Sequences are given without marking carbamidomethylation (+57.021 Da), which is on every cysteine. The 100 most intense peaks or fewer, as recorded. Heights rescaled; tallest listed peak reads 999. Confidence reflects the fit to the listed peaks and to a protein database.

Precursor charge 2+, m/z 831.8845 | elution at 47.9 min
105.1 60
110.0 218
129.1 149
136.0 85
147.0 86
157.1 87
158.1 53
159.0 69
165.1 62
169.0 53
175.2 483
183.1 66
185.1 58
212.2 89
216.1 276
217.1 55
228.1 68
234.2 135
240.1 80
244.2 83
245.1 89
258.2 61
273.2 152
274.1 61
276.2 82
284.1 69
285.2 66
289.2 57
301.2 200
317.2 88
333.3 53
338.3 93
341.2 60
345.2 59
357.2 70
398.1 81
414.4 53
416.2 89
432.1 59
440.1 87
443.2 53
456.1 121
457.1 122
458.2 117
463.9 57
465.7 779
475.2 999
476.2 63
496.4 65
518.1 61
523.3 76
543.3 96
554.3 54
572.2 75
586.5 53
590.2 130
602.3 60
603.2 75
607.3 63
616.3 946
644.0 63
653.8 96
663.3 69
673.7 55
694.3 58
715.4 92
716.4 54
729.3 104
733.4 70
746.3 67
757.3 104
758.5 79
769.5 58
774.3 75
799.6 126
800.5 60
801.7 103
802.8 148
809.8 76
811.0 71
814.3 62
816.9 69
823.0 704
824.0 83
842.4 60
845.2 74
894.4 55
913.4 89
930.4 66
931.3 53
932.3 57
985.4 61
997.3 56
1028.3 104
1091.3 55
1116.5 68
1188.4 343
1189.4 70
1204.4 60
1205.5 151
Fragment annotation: 175.2 y1, 338.3 y2, 475.2 y3, 590.2 y4, 746.3 y5, 930.4 y7, 465.7 y7++, 523.3 y8++, 616.3 y9++, 673.7 y10++, 216.1 b2, 317.2 b3, 432.1 b4, 1188.4 b10, 157.1 y1-H2O, 572.2 y4-H2O, 729.3 y5-NH3, 842.4 y6-NH3, 913.4 y7-NH3, 289.2 a3, 823.0 parent-H2O++, 110.0 H immonium, 136.0 Y immonium, 159.0 W immonium, 476.2 y3 isotope, 1189.4 b10 isotope
Putative IDs: {"SQTDWDALRDHYR": "very high"}
PTMs: none
Explained intensity: 51%
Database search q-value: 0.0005
Taxon: Salmonella phage
Measured neutral mass: 1661.754 Da
Order taken from the database: S1-Q2, A7-L8

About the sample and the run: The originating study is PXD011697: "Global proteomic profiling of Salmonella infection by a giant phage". The sample was taken from Salmonella phage SPN3US. The digest was prepared with trypsin. Instrument | Orbitrap Fusion Lumos. Fragments were measured at unit resolution, so match them within 0.5 m/z.